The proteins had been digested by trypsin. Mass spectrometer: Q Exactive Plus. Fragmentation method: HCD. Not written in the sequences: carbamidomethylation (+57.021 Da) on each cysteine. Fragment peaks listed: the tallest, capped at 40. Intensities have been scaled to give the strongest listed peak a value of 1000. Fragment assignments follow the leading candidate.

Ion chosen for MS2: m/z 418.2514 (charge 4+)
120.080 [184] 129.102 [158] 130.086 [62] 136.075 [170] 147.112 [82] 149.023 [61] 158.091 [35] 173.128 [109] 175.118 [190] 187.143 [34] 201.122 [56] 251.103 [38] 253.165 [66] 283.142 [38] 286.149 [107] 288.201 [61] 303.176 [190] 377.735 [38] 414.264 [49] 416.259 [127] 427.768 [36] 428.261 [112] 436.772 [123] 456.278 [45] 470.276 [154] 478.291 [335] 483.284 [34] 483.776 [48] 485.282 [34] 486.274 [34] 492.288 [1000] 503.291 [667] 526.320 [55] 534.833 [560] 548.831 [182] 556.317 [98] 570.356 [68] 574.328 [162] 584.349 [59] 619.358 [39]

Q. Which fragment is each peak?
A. 175.12 is y1+ +R | 303.18 is y2+ +Q | 416.26 is y3+ +L | 503.29 is y4+ +S | 574.33 is y5+ +A | 377.74 is b6++ | 428.26 is b7++ +T | 492.29 is b8++ +Q | 548.83 is b9++ +I | 584.35 is b10++ +A | 158.09 is y1-NH3+ | 286.15 is y2-NH3+ | 485.28 is y4-H2O+ | 556.32 is y5-H2O+ | 253.17 is b2-NH3+ | 483.28 is b8-H2O++ | 483.78 is b8-NH3++ | 173.13 is int. SL-CO | 201.12 is int. SL

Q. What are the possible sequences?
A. LRVQTRTQIASLQR (prob. 0.99)

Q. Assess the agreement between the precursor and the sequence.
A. m/z (calc) = 418.2510; error = +1.1 ppm.

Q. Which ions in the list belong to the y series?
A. y1, y2, y3, y4 and y5.